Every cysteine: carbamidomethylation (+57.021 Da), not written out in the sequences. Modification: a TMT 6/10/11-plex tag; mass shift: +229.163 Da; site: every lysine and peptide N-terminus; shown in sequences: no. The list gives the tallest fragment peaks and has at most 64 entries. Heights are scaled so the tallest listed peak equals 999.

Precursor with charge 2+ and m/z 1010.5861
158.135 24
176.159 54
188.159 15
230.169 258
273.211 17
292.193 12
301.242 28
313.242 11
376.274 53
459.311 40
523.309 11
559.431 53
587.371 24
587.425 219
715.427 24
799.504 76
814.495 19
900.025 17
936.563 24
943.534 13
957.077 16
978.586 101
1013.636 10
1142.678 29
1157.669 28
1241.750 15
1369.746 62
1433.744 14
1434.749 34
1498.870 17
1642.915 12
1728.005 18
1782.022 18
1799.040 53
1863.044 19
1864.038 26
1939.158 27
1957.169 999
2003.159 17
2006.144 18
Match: KPDTIEVQQM(+15.99)K
Estimated probability: 99%
Modifications: oxidation on M10; Monoisotopic mass: 2019.1643 Da; Bond coverage: 7 of 10; Protein: FERM domain-containing protein (NEMVEDRAFT_v1g247943, A7SXF9); Organism: Nematostella vectensis; Neutral mass: 2019.158 Da; Order not fixed by the main ion series: P2-D3, T4-I5
Assignments: 376.274 y_1+, 523.309 y_2+, 1433.744 y_10+, 587.425 b_1+, 799.504 b_3+, 1013.636 b_5+, 1142.678 b_6+, 1241.750 b_7+, 459.311 y_2-CH4SO+, 587.371 y_3-CH4SO+, 715.427 y_4-CH4SO+, 814.495 y_5-CH4SO+, 943.534 y_6-CH4SO+, 1157.669 y_8-CH4SO+, 1369.746 y_10-CH4SO+, 559.431 a_1+, 978.586 prec-CH4SO++, 230.169 tag ion

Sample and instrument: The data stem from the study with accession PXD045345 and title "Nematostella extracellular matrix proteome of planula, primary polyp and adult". Species of origin: Nematostella vectensis. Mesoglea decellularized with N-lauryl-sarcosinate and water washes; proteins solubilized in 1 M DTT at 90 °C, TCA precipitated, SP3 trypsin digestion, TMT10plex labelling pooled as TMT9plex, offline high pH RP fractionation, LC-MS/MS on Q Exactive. Sample details: material: decellularized mesoglea (extracellular matrix). Peptides were produced with trypsin as the protease. Data acquired on Q Exactive.